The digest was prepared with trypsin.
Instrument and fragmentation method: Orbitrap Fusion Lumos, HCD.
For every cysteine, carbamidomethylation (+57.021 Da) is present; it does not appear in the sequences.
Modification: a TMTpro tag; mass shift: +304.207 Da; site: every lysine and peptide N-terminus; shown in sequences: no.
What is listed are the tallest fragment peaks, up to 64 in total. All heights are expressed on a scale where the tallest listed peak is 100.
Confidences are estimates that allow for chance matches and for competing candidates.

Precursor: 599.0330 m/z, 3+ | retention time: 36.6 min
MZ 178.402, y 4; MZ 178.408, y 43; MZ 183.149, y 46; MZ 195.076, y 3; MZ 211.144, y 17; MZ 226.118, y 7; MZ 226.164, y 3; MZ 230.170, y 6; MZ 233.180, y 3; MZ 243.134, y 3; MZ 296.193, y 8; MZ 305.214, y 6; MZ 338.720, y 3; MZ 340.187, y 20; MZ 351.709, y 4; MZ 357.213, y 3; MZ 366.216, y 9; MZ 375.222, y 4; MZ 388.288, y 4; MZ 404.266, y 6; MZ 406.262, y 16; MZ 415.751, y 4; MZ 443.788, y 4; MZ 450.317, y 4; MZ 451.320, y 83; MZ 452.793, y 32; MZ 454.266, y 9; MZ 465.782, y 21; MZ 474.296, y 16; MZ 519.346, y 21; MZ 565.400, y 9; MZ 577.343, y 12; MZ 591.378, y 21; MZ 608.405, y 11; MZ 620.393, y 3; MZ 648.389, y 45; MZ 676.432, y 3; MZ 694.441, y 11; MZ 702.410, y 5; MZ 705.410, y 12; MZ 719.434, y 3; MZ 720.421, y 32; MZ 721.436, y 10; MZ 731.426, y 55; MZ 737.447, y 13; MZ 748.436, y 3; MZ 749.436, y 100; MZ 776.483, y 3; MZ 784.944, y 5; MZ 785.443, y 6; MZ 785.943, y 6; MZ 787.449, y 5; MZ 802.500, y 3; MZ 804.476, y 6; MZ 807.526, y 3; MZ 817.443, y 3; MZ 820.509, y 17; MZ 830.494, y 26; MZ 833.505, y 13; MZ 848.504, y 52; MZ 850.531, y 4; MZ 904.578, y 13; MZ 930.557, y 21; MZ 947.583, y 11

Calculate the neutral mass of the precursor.
1794.077 Da [(m/z − 1.00728) × 3].

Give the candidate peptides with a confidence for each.
TLETVPLER[Deamidated]K (confidence 90%)

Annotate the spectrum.
  183.149 internal-PL-28
  211.144 internal-PL
  226.164 y1^2
  243.134 internal-LE
  296.193 y2-17^2
  305.214 intact tag
  340.187 internal-PLE
  406.262 b1
  451.320 y1
  465.782 y5-17^2
  474.296 y5^2
  519.346 b2
  591.378 y2-17
  608.405 y2
  620.393 a3
  648.389 b3
  719.434 y3-18
  720.421 y3-17
  721.436 a4
  731.426 b4-18
  737.447 y3
  749.436 b4
  820.509 a5
  830.494 b5-18
  833.505 y4-17
  848.504 b5
  850.531 y4
  930.557 y5-17
  947.583 y5